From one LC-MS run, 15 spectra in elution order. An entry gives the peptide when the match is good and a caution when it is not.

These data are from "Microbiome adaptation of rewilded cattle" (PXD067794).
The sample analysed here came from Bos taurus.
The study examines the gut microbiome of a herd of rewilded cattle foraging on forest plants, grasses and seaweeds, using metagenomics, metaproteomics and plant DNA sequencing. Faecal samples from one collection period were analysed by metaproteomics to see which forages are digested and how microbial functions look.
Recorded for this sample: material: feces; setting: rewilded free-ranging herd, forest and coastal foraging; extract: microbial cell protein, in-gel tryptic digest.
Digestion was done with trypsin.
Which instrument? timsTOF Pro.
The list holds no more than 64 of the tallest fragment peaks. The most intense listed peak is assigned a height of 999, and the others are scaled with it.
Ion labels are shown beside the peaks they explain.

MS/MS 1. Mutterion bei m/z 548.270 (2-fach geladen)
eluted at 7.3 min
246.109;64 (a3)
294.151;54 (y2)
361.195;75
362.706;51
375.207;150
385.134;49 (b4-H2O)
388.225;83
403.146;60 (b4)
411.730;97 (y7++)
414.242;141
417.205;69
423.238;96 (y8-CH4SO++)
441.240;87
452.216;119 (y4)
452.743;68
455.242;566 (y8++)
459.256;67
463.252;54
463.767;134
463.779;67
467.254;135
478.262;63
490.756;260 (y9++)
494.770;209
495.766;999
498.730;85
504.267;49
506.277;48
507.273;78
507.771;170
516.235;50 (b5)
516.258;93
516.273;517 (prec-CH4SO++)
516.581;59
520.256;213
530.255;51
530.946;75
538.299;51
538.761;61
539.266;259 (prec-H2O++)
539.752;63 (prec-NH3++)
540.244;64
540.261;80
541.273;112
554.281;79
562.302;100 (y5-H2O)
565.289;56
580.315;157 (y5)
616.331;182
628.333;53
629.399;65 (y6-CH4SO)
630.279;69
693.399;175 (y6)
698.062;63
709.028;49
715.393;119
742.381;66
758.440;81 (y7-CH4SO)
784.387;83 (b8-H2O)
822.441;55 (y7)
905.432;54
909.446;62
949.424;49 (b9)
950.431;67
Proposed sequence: DASELKASM[Oxidation]K 99%
Modifications: oxidation on M9
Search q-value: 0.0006
Protein match: Annexin A2 (ANXA2, P04272)
Residues whose order the peaks leave open: A7-S8

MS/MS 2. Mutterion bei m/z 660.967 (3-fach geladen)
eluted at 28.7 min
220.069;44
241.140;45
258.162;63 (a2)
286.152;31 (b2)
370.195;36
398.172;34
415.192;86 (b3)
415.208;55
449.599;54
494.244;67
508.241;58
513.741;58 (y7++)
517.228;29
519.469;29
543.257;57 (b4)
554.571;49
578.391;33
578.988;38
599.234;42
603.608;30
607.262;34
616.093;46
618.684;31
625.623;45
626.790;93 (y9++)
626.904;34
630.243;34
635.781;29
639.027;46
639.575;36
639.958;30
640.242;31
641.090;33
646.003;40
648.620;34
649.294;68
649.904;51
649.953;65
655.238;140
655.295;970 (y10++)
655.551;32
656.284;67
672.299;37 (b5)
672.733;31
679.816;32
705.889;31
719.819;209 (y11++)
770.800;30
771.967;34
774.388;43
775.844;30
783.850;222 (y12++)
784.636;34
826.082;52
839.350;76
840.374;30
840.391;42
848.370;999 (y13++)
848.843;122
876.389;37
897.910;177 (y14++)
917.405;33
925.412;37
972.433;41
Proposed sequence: WVEQEGPEYW[Oxidation]DRNTR 65%

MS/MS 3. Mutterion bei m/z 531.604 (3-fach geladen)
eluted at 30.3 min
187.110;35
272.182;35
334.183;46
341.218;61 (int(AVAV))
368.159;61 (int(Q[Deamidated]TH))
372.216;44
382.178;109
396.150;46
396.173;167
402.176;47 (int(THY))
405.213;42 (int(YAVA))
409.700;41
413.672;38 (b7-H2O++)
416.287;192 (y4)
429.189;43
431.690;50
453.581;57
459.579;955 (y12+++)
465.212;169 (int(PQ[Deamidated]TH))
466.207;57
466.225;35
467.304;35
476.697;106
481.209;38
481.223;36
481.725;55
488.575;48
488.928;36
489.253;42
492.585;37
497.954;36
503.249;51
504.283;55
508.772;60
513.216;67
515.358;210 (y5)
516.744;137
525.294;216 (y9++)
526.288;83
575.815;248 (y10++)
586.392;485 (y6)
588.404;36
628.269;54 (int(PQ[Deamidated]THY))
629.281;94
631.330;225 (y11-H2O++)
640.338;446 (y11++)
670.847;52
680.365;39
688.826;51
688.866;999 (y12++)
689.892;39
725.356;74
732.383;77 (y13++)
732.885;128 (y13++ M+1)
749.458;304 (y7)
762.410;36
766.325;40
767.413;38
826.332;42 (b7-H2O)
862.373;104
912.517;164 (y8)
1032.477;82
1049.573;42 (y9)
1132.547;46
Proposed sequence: ESPQ[Deamidated]THYYAVAVVK 99%
Modifications: deamidation on Q4
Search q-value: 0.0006
Residues whose order the peaks leave open: A11-K14

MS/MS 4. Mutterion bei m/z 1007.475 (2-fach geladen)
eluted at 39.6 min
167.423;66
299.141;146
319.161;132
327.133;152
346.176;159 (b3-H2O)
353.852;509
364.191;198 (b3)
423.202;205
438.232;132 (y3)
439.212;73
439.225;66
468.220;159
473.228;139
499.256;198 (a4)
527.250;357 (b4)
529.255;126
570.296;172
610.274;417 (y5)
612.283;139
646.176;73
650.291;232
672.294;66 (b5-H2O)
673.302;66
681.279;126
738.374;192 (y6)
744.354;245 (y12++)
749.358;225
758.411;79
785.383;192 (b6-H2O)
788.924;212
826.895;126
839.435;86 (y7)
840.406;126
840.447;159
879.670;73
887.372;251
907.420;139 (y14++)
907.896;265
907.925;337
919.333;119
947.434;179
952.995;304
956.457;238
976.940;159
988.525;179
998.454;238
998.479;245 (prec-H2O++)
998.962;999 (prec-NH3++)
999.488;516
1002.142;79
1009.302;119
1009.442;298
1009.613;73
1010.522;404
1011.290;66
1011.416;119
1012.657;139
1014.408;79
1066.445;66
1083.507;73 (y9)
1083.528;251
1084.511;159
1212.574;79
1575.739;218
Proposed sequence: SLYYYIQQ[Deamidated]DTKGDYQK 35%

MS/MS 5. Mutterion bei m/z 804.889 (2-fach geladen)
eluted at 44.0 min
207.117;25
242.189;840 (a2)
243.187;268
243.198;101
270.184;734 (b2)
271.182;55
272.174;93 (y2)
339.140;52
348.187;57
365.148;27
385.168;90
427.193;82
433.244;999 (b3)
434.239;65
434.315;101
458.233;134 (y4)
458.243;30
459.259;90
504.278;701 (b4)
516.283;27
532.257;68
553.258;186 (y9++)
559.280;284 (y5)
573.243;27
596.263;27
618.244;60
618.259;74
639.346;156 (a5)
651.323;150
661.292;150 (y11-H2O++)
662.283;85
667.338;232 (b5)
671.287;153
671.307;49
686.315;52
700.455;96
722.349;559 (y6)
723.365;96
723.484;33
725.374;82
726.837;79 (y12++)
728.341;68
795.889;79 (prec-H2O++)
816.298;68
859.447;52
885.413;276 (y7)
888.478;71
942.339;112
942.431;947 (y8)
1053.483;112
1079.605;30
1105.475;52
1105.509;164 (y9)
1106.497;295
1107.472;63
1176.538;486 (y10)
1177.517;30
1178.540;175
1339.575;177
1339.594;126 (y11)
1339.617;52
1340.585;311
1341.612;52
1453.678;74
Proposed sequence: [Carbamidomethyl]-VLYAYGYYTGEPR 90%
Modifications: carbamidomethylation on the N-terminus
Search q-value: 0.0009
Protein match: Glutathione S-transferase 3, mitochondrial (MGST3, Q3T100)
Residues whose order the peaks leave open: G10-E11, P12-R13

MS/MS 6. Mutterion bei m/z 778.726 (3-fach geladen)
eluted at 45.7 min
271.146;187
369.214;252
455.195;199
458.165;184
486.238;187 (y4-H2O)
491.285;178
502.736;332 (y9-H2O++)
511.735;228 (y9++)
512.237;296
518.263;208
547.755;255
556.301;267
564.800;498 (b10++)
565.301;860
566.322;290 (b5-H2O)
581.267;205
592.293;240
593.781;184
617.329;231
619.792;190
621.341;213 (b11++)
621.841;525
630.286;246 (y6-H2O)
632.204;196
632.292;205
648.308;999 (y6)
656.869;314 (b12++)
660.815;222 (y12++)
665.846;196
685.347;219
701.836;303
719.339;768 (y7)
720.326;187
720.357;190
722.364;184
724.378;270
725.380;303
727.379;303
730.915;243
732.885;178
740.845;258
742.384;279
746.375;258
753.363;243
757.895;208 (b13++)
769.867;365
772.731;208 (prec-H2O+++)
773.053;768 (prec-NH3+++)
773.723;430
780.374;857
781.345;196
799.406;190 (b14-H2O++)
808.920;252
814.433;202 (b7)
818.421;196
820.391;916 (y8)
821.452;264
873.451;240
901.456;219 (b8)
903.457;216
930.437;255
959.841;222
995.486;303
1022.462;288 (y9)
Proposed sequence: VNEKIETSINLAW[Oxidation]TAGSNNTR 40%

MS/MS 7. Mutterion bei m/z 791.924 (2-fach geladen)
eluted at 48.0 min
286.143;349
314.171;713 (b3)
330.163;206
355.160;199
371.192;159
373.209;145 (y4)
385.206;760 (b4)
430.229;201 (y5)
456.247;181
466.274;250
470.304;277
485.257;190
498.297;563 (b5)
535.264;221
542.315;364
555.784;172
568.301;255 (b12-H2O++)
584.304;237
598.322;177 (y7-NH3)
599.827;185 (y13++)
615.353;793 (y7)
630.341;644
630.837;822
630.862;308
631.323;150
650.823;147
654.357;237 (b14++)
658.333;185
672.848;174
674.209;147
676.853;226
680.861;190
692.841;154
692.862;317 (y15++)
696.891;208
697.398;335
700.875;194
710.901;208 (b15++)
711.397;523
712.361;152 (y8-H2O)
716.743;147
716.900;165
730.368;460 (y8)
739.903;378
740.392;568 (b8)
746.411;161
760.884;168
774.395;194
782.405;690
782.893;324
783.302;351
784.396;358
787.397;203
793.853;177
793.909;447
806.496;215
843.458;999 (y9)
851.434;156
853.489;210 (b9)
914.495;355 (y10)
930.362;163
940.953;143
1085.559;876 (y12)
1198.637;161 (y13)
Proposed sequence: VVDALGNAIDGKGPIGS 99%
Modifications: none
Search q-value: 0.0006
Protein match: ATP synthase F(1) complex subunit alpha, mitochondrial (ATP5F1A, P19483)
Residues whose order the peaks leave open: G6-N7, G11-K12, G16-S17

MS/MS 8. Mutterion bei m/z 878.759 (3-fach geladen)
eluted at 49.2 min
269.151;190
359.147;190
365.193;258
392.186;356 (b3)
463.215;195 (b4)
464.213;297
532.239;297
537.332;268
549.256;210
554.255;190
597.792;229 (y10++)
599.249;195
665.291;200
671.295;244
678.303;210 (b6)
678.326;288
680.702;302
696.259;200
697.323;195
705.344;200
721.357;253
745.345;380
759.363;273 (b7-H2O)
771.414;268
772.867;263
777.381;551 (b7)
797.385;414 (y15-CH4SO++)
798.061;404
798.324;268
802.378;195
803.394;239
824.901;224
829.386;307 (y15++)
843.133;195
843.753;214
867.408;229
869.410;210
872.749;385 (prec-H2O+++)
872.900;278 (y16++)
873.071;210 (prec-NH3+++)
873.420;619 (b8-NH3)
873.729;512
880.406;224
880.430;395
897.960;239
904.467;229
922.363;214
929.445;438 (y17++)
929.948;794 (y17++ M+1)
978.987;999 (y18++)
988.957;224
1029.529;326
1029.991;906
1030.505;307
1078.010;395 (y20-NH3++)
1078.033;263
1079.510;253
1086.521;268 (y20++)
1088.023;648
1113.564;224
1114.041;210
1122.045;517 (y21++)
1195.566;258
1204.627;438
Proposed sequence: DLYANTVLSGGTTM[Oxidation]YPGIADRM[Oxidation]QK 15%; DLYANTVLSGGTTM[Oxidation]YP[Oxidation]GIADRMQK 15%; DLYANTVLSGGTTMYP[Oxidation]GIADRM[Oxidation]QK 10%

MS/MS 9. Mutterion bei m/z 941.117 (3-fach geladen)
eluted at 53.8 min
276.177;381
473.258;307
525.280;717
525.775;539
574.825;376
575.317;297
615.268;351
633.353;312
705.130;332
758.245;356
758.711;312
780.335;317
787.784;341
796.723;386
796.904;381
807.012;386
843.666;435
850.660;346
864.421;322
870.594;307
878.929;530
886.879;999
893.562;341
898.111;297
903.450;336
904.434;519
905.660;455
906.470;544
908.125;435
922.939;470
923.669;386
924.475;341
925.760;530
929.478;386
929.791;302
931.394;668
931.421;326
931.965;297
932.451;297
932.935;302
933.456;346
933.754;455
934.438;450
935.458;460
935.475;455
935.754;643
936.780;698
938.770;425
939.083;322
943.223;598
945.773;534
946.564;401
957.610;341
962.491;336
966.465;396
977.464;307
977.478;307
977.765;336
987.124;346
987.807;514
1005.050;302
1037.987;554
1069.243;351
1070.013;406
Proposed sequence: no peptide assigned

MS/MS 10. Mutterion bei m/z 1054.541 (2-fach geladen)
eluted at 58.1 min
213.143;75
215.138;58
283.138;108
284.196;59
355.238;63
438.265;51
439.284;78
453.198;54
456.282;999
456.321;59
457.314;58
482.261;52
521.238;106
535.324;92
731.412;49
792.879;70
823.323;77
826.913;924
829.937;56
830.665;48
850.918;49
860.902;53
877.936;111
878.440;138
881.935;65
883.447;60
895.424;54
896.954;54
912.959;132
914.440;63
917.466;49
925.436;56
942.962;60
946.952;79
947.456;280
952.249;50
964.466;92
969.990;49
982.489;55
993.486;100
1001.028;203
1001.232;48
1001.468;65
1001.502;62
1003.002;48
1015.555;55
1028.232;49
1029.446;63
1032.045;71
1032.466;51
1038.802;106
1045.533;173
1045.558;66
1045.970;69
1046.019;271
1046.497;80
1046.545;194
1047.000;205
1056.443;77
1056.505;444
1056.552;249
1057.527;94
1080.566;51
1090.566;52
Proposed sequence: no peptide assigned

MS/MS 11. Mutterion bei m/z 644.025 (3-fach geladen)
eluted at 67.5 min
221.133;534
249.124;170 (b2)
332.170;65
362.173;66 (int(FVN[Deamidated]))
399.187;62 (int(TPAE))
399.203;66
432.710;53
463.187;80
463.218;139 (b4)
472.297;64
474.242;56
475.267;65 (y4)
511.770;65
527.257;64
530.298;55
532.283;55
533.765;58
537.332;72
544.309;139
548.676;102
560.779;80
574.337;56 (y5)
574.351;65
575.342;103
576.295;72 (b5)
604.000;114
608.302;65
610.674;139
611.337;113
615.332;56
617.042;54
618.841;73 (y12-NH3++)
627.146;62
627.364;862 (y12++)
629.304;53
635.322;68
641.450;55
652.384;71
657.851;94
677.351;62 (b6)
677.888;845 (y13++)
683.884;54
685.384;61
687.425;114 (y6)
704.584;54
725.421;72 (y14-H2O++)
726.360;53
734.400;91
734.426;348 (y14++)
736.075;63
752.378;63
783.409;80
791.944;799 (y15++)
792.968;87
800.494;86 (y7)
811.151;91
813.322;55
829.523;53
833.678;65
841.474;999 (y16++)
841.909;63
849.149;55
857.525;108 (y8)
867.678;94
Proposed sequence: TFVN[Deamidated]ITPAEVGILVGKDR 99%
Modifications: deamidation on N4
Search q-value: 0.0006
Residues whose order the peaks leave open: T1-F2, P7-V10, G15-R18

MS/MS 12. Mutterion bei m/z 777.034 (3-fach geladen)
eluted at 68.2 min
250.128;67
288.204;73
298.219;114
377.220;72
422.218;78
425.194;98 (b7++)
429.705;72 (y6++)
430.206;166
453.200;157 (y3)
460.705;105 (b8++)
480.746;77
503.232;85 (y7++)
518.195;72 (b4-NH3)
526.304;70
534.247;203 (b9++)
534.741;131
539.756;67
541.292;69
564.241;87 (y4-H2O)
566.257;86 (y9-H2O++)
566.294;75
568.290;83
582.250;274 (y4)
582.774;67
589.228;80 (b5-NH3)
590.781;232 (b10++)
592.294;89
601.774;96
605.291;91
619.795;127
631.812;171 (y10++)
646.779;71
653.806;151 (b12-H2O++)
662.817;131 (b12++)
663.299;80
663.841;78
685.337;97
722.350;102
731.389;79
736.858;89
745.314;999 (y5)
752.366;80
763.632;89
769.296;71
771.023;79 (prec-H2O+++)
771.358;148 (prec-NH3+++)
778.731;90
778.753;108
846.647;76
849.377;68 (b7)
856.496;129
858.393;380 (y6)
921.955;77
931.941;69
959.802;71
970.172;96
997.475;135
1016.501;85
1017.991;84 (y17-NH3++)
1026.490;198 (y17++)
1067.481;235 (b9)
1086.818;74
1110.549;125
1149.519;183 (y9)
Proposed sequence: NYQEAKDAFLGSFLYEYS[Formyl]R 85%
Modifications: formylation on S18
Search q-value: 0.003
Protein match: Albumin (ALB, P02769)
Residues whose order the peaks leave open: N1-Y2, Q3-D7, G11-S12, Y17-R19

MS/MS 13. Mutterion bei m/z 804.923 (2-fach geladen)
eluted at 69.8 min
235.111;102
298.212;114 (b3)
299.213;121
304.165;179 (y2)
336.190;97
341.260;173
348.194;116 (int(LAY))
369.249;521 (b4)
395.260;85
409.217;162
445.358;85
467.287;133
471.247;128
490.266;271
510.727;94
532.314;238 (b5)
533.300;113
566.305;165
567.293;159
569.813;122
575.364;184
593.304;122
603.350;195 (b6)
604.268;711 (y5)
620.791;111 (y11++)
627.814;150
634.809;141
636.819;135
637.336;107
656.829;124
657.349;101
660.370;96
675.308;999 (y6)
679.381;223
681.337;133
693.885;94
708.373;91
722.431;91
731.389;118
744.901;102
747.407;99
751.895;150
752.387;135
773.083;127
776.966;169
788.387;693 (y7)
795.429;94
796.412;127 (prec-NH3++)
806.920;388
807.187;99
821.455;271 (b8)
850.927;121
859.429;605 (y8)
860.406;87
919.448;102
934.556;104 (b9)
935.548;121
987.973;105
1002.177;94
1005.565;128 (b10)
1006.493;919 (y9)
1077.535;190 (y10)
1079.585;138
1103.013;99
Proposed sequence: ALLAYAFALAGNQ[Deamidated]ER 75%; ALLAYAFALAGN[Deamidated]QER 20%
Protein match: Alpha-2-macroglobulin (A2M, Q7SIH1)

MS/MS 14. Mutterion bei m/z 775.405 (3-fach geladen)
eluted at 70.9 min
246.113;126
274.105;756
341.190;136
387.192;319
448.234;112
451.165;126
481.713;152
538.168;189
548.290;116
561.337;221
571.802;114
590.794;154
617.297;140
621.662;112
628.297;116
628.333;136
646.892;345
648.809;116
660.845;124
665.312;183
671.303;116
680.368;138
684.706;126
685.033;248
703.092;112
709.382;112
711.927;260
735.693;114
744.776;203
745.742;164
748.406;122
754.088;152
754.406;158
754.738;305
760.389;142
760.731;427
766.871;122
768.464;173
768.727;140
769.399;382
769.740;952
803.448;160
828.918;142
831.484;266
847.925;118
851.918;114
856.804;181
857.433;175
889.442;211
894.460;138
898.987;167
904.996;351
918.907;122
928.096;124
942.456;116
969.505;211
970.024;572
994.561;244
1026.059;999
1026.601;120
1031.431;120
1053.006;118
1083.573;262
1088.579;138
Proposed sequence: none found

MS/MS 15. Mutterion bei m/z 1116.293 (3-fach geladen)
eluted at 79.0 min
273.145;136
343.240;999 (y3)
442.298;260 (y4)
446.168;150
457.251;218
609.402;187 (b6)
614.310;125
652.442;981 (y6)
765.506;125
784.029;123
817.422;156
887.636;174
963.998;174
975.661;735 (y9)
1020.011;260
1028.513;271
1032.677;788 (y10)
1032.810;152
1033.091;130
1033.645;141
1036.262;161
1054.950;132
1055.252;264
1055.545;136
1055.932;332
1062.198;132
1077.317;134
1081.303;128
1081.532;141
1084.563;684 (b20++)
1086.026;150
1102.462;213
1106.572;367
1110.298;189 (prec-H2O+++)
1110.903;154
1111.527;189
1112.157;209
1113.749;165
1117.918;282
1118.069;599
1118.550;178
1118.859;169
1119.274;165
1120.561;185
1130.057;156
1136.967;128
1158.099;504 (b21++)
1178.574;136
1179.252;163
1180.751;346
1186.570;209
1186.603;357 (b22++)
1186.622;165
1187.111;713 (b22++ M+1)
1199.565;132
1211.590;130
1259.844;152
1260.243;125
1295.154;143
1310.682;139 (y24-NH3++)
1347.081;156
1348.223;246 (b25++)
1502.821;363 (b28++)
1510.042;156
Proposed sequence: IAPTILTDVDPGTKVM[Oxidation]QEEIFGPILPIVPVK 30%; IAPTILTDVDP[Oxidation]GTKVMQEEIFGPILPIVPVK 25%